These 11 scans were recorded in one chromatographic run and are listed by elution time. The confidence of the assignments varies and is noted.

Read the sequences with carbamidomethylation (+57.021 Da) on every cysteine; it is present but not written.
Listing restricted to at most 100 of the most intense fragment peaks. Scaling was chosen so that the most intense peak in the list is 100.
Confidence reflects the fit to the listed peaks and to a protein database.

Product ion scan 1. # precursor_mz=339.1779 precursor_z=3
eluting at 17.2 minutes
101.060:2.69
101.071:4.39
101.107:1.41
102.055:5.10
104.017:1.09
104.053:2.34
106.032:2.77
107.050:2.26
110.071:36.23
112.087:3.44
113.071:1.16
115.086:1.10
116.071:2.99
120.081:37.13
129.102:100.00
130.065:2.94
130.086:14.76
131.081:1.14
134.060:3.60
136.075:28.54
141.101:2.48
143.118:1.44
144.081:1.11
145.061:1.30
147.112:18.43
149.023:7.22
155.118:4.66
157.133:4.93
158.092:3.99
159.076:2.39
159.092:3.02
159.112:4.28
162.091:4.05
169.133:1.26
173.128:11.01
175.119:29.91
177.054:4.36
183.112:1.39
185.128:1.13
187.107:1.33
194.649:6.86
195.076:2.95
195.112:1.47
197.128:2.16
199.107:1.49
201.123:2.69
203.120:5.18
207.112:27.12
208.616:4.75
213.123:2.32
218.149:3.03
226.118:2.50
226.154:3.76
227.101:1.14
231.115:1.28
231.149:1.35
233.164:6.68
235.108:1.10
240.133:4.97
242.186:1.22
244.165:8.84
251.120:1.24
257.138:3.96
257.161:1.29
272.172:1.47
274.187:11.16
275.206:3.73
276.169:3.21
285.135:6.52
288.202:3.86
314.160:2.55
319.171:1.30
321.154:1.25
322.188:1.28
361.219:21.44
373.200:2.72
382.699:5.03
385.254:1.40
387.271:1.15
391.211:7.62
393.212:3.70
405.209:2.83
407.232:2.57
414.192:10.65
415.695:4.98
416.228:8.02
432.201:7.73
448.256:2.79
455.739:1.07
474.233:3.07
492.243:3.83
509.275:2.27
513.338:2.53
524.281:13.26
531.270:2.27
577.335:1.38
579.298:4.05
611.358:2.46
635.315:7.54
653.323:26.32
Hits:
1) SFKEYSVR (confidence 99%)
Peak identities:
mz,ion
101.11,immonium K
102.06,immonium E
112.09,immonium R-NH3
120.08,immonium F
136.08,immonium Y
158.09,y1-NH3
175.12,y1
207.11,a2
235.11,b2
257.16,y2-NH3
274.19,y2
361.22,y3
382.70,y6-NH3^2
391.21,y6^2
455.74,y7-H2O^2
474.23,b4-H2O
492.24,b4
524.28,y4
635.32,y5-H2O
653.32,y5

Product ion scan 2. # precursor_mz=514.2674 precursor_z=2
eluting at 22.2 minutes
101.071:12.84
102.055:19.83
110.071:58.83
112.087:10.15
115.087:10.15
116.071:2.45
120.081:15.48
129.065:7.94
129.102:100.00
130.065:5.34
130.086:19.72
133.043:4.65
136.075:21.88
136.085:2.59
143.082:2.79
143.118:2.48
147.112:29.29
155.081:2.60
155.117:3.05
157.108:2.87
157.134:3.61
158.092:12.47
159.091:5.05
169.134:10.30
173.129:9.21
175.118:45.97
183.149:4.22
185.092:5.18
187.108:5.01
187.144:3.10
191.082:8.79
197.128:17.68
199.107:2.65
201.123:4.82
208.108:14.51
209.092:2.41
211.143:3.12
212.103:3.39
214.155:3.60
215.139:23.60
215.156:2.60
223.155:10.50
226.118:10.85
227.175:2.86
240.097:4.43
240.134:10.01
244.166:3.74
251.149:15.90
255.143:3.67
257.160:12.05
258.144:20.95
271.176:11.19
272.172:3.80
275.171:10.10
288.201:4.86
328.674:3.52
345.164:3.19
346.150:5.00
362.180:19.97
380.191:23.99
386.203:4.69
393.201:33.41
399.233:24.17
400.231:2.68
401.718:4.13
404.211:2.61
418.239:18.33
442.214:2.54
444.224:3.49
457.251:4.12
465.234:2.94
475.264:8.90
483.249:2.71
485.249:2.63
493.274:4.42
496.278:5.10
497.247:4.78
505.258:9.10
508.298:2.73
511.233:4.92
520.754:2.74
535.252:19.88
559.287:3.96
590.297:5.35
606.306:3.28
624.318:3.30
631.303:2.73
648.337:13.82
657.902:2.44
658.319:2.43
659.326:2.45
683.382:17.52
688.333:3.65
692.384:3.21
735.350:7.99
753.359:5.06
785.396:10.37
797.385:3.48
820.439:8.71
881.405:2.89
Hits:
1) ELHIMEQK (confidence 99%)
Peak identities:
mz,ion
101.07,immonium Q
102.06,a1
110.07,immonium H
129.10,y1-H2O
130.09,y1-NH3
147.11,y1
215.14,a2
257.16,y2-H2O
258.14,y2-NH3
275.17,y2
362.18,b3-H2O
380.19,b3
386.20,y3-H2O
393.20,y6^2
404.21,y3
475.26,b4-H2O
493.27,b4
505.26,prec-H2O^2
511.23,internal HIME
535.25,y4
606.31,b5-H2O
624.32,b5
631.30,y5-NH3
648.34,y5
735.35,b6-H2O
753.36,b6
785.40,y6
881.41,b7

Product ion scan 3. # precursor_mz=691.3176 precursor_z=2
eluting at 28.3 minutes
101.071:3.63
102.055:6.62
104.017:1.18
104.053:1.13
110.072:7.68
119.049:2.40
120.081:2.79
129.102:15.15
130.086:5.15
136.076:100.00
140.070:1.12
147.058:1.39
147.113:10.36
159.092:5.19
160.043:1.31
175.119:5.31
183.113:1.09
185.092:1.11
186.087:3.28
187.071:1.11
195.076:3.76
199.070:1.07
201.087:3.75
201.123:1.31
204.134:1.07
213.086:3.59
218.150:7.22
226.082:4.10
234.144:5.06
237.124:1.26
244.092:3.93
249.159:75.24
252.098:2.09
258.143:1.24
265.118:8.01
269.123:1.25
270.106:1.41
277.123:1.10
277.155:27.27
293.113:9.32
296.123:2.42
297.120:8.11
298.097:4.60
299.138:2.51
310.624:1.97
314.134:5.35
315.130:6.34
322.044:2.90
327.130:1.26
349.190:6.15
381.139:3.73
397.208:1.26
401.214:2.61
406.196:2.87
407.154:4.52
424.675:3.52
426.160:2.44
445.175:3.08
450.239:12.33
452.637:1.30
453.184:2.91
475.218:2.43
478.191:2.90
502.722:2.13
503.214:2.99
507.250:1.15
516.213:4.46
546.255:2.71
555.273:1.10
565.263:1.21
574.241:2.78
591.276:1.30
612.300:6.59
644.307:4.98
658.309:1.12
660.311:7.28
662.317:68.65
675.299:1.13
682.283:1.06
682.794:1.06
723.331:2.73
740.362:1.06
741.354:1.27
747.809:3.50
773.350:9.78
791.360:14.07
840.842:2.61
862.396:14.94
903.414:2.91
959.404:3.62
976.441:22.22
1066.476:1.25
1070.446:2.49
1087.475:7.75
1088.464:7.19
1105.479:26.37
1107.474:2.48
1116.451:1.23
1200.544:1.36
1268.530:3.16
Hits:
1) LYENAEPDTMAK (confidence 99%)
Peak identities:
mz,ion
102.06,immonium E
104.05,immonium M
129.10,y1-H2O
130.09,y1-NH3
136.08,immonium Y
147.11,y1
185.09,internal PD-CO
186.09,internal NA
201.09,internal AE
201.12,y2-NH3
213.09,internal PD
218.15,y2
226.08,internal EN-H2O
244.09,internal EN
249.16,a2
265.12,internal YE-CO
277.16,b2
293.11,internal YE
296.12,internal PDT-H2O
297.12,internal ENA-H2O
314.13,internal PDT
315.13,internal ENA
349.19,y3
406.20,b3
407.15,internal YEN
445.18,internal PDTM
450.24,y4
478.19,internal YENA
503.21,b4-NH3
516.21,internal PDTMA
565.26,y5
591.28,b5
644.31,y6-H2O
662.32,y6
773.35,y7-H2O
791.36,y7
862.40,y8
959.40,y9-NH3
976.44,y9
1087.48,y10-H2O
1088.46,y10-NH3
1105.48,y10

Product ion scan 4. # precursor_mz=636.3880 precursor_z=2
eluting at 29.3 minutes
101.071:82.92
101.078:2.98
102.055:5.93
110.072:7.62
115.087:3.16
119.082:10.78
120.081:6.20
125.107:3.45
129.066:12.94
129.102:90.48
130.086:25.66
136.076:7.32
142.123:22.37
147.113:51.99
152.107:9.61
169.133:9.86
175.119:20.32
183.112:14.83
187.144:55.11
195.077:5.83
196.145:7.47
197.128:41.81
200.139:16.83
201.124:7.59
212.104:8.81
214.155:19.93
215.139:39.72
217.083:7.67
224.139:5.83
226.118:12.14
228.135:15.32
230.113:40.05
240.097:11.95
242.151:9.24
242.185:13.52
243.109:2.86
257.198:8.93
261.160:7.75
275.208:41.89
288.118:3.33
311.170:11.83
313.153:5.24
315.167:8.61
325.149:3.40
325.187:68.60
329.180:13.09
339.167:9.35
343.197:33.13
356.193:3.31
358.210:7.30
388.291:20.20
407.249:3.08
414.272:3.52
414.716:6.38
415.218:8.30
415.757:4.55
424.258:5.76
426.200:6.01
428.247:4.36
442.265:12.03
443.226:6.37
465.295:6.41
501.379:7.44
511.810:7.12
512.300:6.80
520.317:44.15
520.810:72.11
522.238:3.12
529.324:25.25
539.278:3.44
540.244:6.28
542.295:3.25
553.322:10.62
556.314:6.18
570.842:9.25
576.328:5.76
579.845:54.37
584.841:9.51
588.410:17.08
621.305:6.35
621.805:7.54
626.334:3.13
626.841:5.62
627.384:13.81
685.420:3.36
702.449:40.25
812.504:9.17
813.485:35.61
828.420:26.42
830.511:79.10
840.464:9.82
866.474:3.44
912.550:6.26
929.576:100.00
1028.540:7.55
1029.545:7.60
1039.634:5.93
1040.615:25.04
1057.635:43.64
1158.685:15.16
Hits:
1) LTQVQNSLLKK (confidence 99%)
Peak identities:
mz,ion
101.07,immonium Q
129.10,y1-H2O
130.09,y1-NH3
147.11,y1
183.11,internal SL-H2O
187.14,a2
197.13,b2-H2O
200.14,internal QV-CO
201.12,internal SL
212.10,internal TQ-H2O
215.14,b2
228.14,internal QV
230.11,internal TQ
242.19,internal LK
243.11,internal QN
257.20,y2-H2O
275.21,y2
311.17,internal TQV-H2O
315.17,internal NSL
325.19,b3-H2O
329.18,internal TQV
343.20,b3
356.19,internal QVQ
388.29,y3
407.25,y7-NH3^2
414.27,a4
415.76,y7^2
424.26,b4-H2O
428.25,internal NSLL
442.27,b4
443.23,internal QNSL
465.30,y8^2
501.38,y4
520.32,y9-H2O^2
520.81,y9-NH3^2
529.32,y9^2
570.84,y10-H2O^2
579.85,y10^2
588.41,y5
627.38,prec-H2O^2
685.42,y6-NH3
702.45,y6
812.50,y7-H2O
813.49,y7-NH3
830.51,y7
866.47,b8-H2O
912.55,y8-NH3
929.58,y8
1039.63,y9-H2O
1040.62,y9-NH3
1057.64,y9
1158.69,y10

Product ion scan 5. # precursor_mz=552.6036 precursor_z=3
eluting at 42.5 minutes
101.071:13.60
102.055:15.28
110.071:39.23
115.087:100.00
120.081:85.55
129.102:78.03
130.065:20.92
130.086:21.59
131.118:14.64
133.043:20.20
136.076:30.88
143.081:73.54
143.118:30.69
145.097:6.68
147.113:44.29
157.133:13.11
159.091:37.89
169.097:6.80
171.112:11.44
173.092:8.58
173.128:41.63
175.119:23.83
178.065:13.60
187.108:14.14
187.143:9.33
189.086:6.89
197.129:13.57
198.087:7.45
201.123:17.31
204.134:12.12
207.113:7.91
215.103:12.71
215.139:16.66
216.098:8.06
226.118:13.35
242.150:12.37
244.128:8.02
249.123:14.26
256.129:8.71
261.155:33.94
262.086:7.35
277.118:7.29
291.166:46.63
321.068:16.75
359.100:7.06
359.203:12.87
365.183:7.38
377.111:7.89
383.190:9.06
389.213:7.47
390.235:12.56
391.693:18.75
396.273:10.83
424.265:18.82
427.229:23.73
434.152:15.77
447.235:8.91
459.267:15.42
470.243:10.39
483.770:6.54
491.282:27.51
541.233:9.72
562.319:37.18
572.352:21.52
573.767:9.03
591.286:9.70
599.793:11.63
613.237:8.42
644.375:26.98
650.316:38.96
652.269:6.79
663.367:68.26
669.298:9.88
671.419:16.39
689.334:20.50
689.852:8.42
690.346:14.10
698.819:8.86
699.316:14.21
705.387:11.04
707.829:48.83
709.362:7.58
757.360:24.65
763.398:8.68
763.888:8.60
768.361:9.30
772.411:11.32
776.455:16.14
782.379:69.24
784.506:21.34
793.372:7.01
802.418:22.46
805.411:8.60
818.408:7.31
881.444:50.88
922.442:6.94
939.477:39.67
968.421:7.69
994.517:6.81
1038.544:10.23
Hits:
1) AAVDTCVHLNQWNK (confidence 99%)
Peak identities:
mz,ion
101.07,immonium Q
110.07,immonium H
115.09,a2
129.10,y1-H2O
130.09,y1-NH3
133.04,immonium C(cam)
143.08,b2
147.11,y1
159.09,immonium W
242.15,b3
244.13,y2-NH3
261.16,y2
359.10,internal DTC-H2O
377.11,internal DTC
447.24,y3
470.24,y7^2
599.79,y9^2
650.32,y10^2
689.33,y5
698.82,y11-H2O^2
699.32,b7-H2O
707.83,y11^2
757.36,y12^2
802.42,y6
939.48,y7
1038.54,y8

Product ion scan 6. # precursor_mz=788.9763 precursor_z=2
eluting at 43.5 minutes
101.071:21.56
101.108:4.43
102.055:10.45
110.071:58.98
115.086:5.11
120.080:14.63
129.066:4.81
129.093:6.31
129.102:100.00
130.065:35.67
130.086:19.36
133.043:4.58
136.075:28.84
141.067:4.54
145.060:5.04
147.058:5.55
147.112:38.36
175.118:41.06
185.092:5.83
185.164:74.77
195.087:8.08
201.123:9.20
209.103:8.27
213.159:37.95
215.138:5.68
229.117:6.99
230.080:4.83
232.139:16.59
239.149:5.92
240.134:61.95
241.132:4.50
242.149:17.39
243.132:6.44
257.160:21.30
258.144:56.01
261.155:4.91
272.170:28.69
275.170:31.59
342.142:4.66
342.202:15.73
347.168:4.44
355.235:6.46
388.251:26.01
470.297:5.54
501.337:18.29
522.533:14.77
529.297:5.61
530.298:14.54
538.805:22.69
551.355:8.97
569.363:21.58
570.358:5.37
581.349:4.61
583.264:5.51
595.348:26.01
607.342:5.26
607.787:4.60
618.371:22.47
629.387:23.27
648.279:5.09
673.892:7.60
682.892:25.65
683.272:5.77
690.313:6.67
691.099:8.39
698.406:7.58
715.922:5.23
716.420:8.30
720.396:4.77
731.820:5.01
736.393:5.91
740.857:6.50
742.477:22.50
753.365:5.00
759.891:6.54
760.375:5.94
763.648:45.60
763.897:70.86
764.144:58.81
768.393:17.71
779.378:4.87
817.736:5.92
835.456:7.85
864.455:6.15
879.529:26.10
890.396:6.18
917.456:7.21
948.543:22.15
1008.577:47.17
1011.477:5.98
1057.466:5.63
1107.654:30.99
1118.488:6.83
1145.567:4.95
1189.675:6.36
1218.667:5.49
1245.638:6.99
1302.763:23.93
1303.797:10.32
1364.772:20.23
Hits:
1) VIEKVQ(+0.98)HIQLLQK (confidence 99%)
Peak identities:
mz,ion
101.07,immonium Q
101.11,immonium K
102.06,immonium E
110.07,immonium H
129.10,y1-H2O
130.09,y1-NH3
147.11,y1
185.16,a2
201.12,internal VQ(+0.98)-CO
213.16,b2
215.14,internal IE-CO
229.12,internal VQ(+0.98)
242.15,internal IQ
243.13,internal IE
257.16,y2-H2O
258.14,y2-NH3
275.17,y2
342.20,b3
388.25,y3
470.30,b4
501.34,y4
530.30,b9-NH3^2
538.81,b9^2
551.36,b5-H2O
569.36,b5
595.35,b10^2
618.37,y10^2
629.39,y5
673.89,y11-H2O^2
682.89,y11^2
698.41,b6
715.92,b12^2
716.42,b12^2 M+1
742.48,y6
835.46,b7
879.53,y7
948.54,b8
1008.58,y8
1107.65,y9
1189.68,b10
1302.76,b11
1364.77,y11

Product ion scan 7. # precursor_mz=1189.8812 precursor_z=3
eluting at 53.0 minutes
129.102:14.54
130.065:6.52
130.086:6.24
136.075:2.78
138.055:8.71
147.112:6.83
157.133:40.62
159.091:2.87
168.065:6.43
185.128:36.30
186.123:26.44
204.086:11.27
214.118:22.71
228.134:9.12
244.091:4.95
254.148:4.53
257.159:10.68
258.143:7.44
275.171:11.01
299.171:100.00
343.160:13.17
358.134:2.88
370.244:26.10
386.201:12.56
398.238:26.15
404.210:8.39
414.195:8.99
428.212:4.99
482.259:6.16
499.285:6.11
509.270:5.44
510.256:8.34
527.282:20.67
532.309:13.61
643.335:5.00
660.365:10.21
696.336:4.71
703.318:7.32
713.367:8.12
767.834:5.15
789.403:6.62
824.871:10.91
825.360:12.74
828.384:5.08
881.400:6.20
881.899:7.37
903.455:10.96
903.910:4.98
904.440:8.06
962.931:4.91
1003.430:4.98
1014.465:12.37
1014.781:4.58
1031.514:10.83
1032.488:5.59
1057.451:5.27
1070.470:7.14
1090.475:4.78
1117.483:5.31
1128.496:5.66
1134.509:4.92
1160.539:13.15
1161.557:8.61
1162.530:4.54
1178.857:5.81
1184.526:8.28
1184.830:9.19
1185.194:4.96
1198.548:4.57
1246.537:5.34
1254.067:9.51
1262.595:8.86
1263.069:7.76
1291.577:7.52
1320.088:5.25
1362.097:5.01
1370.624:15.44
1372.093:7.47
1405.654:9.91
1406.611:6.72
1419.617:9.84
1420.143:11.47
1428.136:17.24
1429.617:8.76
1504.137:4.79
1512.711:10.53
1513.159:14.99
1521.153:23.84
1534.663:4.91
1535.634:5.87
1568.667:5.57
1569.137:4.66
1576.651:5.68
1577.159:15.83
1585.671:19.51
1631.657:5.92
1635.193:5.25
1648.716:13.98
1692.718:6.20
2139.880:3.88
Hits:
1) ALNVEWDTDQQKTNYINENMEQNEQKEQK (confidence 99%)
Peak identities:
mz,ion
129.10,y1-H2O
130.09,y1-NH3
136.08,immonium Y
147.11,y1
157.13,a2
159.09,immonium W
185.13,b2
186.12,internal NV-CO
214.12,internal NV
228.13,internal LN
244.09,internal DQ
257.16,y2-H2O
258.14,y2-NH3
275.17,y2
299.17,b3
343.16,internal NVE
358.13,internal NEN
370.24,a4
386.20,y3-H2O
398.24,b4
404.21,y3
499.29,a5
509.27,b5-H2O
510.26,b5-NH3
527.28,b5
532.31,y4
643.34,y5-NH3
660.37,y5
696.34,b6-NH3
703.32,y11^2
713.37,b6
767.83,y12^2
789.40,y6
824.87,y13^2
828.38,b7
881.40,y14^2
881.90,y14^2 M+1
903.46,y7
903.91,b15^2
962.93,y15^2
1014.47,y8-NH3
1031.51,y8
1070.47,y17^2
1128.50,y27^3
1134.51,y18^2
1160.54,y9
1198.55,y19^2
1254.07,y20-NH3^2
1262.60,y20^2
1291.58,y10
1320.09,y21^2
1362.10,y22-NH3^2
1370.62,y22^2
1405.65,y11
1419.62,y23-NH3^2
1428.14,y23^2
1512.71,b13-NH3
1521.15,y24^2
1534.66,y12
1577.16,y25-NH3^2
1585.67,y25^2
1631.66,y13-NH3
1648.72,y13

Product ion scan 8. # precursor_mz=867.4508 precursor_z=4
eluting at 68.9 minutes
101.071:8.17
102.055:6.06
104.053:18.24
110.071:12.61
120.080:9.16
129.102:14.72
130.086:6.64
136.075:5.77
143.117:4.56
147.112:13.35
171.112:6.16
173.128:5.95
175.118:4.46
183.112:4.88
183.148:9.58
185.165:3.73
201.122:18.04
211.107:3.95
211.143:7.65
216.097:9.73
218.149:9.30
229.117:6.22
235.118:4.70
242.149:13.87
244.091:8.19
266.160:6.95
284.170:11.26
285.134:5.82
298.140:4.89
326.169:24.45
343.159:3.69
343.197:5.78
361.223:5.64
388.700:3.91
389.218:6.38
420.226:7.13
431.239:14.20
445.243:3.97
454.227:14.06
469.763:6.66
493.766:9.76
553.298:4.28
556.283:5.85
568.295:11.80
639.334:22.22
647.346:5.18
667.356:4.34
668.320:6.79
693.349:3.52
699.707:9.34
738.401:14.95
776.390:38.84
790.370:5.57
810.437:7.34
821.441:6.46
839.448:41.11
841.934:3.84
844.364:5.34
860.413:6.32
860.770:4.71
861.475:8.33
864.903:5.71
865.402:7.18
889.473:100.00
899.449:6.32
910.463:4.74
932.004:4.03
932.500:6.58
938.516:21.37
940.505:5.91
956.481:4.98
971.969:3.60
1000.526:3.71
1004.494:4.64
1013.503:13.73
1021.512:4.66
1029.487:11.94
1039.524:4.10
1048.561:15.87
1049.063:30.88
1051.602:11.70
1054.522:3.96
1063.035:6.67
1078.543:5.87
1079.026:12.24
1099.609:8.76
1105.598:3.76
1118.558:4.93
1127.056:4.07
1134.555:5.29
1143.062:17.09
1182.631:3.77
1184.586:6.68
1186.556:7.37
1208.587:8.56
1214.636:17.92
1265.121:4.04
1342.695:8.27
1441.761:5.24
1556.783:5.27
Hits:
1) TFRIEEIPLDQVDIDKENEMLVTVAHFHK (confidence 99%)
Peak identities:
mz,ion
101.07,immonium Q
102.06,immonium E
104.05,immonium M
110.07,immonium H
120.08,immonium F
129.10,y1-H2O
130.09,y1-NH3
143.12,internal VA-CO
147.11,y1
171.11,internal VA
173.13,internal VT-CO
183.11,internal VT-H2O
183.15,internal IP-CO
201.12,internal VT
211.14,internal IP
216.10,internal DQ-CO
229.12,internal LD
244.09,internal DQ
266.16,y2-H2O
284.17,y2
285.13,internal HF
326.17,internal PLD
343.16,internal DQV
388.70,b6^2
420.23,y7^2
431.24,y3
445.24,b7^2
454.23,internal PLDQ
469.76,y8^2
493.77,b8^2
553.30,internal PLDQV
568.30,y4
639.33,y5
647.35,b5
668.32,internal PLDQVD
738.40,y6
776.39,b6
821.44,y7-H2O
839.45,y7
841.93,y14^2
861.48,a7
889.47,b7
899.45,y15^2
910.46,b23^3
938.52,y8
1004.49,y17-H2O^2
1013.50,y17^2
1021.51,b17^2
1051.60,y9
1054.52,y18-NH3^2
1063.04,y18^2
1078.54,b18^2
1099.61,b9
1118.56,y19-NH3^2
1127.06,y19^2
1134.56,b19-NH3^2
1143.06,b19^2
1182.63,y10
1184.59,y20^2
1208.59,b20^2
1214.64,b10
1265.12,b21^2
1342.70,b11
1441.76,b12
1556.78,b13

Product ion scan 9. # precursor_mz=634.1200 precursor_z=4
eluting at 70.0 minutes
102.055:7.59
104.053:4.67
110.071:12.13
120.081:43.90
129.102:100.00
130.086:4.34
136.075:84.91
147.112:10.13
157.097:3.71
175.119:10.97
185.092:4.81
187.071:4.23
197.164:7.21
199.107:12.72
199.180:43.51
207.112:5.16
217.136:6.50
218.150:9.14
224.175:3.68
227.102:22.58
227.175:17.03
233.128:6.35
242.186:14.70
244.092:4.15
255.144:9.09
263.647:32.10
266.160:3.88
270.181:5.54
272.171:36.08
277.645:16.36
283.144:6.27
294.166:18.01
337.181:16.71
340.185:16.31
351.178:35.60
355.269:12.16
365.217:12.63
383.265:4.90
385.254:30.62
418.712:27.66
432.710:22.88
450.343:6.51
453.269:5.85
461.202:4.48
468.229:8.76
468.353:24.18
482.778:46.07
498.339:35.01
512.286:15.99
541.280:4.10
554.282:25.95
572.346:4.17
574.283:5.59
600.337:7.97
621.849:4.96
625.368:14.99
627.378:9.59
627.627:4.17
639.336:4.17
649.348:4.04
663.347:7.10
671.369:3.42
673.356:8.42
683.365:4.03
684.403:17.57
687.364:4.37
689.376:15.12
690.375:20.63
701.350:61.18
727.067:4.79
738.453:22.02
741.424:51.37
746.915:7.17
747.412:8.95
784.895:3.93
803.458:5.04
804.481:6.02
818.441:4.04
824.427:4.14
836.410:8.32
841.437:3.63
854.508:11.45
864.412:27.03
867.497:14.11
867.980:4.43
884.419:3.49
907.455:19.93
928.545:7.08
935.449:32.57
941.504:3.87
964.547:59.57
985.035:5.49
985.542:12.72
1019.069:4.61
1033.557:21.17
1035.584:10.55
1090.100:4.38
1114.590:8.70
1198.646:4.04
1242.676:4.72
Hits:
1) ILKLPSFELLHKEMLGGEIIPR (confidence 99%)
Peak identities:
mz,ion
102.06,immonium E
104.05,immonium M
110.07,immonium H
120.08,immonium F
175.12,y1
199.18,a2
227.18,b2
244.09,internal GGE
255.14,y2-NH3
272.17,y2
355.27,b3
385.25,y3
450.34,b4-H2O
453.27,internal EIIP
461.20,internal PSFE
468.35,b4
498.34,y4
574.28,internal PSFEL
621.85,y11^2
627.38,y5
684.40,y6
689.38,y18^3
690.38,y12^2
727.07,y19^3
741.42,y7
746.92,y13^2
747.41,y13^2 M+1
803.46,y14^2
854.51,y8
867.98,y15^2
928.55,b8
985.04,y17^2
985.54,y9
1033.56,y18^2
1090.10,y19^2
1114.59,y10
1242.68,y11

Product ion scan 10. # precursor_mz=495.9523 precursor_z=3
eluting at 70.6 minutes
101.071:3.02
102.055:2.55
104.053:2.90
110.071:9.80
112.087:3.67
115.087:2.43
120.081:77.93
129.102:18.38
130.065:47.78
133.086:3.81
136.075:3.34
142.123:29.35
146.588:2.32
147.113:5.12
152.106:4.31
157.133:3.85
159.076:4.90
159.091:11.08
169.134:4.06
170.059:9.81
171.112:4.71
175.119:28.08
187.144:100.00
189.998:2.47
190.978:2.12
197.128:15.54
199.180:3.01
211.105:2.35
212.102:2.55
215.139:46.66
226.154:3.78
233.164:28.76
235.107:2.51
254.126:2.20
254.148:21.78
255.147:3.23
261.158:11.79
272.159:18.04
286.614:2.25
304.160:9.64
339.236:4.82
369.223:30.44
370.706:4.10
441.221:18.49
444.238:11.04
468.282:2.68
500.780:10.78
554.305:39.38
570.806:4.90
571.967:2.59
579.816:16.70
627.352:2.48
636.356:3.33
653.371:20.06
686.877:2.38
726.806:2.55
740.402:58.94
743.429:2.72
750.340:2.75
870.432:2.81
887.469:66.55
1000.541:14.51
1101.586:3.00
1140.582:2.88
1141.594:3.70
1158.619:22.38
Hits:
1) ITIGTLFSVLHER (confidence 99%)
Peak identities:
mz,ion
102.06,immonium E
110.07,immonium H
112.09,immonium R-NH3
120.08,immonium F
159.08,internal GT
171.11,internal IG
175.12,y1
187.14,a2
197.13,b2-H2O
215.14,b2
233.16,internal LF-CO
235.11,internal FS
254.15,internal TIG-H2O
261.16,internal LF
272.16,internal TIG
304.16,y2
370.71,y6^2
441.22,y3
444.24,y7^2
468.28,b5-H2O
500.78,y8^2
554.31,y4
570.81,y10-H2O^2
579.82,y10^2
627.35,y11-H2O^2
636.36,y11^2
653.37,y5
686.88,y12^2
740.40,y6
870.43,y7-NH3
887.47,y7
1000.54,y8
1101.59,y9
1141.59,y10-NH3
1158.62,y10

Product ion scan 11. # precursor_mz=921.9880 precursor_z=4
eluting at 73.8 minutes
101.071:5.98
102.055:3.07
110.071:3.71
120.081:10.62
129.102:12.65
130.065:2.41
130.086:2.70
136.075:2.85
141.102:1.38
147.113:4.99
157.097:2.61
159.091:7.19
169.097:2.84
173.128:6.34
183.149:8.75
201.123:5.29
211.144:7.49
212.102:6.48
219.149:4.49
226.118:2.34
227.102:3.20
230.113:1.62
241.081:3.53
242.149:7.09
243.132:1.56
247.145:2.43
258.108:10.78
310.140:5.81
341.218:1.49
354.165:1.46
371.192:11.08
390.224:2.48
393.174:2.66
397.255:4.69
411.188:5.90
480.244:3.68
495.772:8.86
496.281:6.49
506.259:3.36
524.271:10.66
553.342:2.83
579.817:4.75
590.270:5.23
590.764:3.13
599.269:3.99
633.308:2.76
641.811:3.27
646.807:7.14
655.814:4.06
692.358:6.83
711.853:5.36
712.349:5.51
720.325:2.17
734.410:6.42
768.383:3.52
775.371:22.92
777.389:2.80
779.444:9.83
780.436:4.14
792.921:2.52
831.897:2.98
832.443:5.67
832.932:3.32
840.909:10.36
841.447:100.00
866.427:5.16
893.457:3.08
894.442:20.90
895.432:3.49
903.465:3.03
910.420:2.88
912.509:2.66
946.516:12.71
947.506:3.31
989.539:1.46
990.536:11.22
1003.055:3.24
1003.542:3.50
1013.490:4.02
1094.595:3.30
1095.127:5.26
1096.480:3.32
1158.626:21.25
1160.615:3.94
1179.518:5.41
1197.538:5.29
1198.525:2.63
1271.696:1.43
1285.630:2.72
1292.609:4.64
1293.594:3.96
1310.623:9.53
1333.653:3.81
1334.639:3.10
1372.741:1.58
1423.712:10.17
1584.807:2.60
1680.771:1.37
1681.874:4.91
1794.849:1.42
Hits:
1) SLESLN(+0.98)HQGETLLQELPIPPDTLPAPNPEGVHLK (confidence 65%)
2) SLESLNHQ(+0.98)GETLLQELPIPPDTLPAPNPEGVHLK (confidence 35%)
Peak identities, taking the likeliest candidate:
mz,ion
101.07,immonium Q
102.06,immonium E
110.07,immonium H
129.10,y1-H2O
130.09,y1-NH3
141.10,internal PA-CO
147.11,y1
157.10,internal GV
169.10,internal PA
173.13,a2
183.15,internal LP-CO
201.12,b2
211.14,internal LP
212.10,internal PN
227.10,internal PE
230.11,internal QE-CO
242.15,internal LQ
243.13,internal LE
258.11,internal QE
310.14,internal PPD
371.19,internal LQE
390.22,y7^2
397.26,y3
411.19,internal PPDT
495.77,y9^2
524.27,internal PPDTL
553.34,y5
579.82,y11^2
590.27,b11-H2O^2
590.76,b11-NH3^2
599.27,b11^2
646.81,b12-H2O^2
655.81,b12^2
712.35,b13^2
779.44,y7
792.92,y15^2
831.90,b15-H2O^2
832.44,y16-H2O^2
832.93,y16-NH3^2
840.91,b15^2
841.45,y16^2
910.42,b8
946.52,y18^2
990.54,y9
1003.06,y19^2
1096.48,b10
1158.63,y11
1179.52,b11-H2O
1197.54,b11
1271.70,y12
1292.61,b12-H2O
1293.59,b12-NH3
1310.62,b12
1372.74,y13
1423.71,b13
1681.87,y16

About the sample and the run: The sample was prepared from Homo sapiens. Experimental condition: material: ejaculated spermatozoa. The proteins were cleaved with trypsin. Fragmentation: HCD.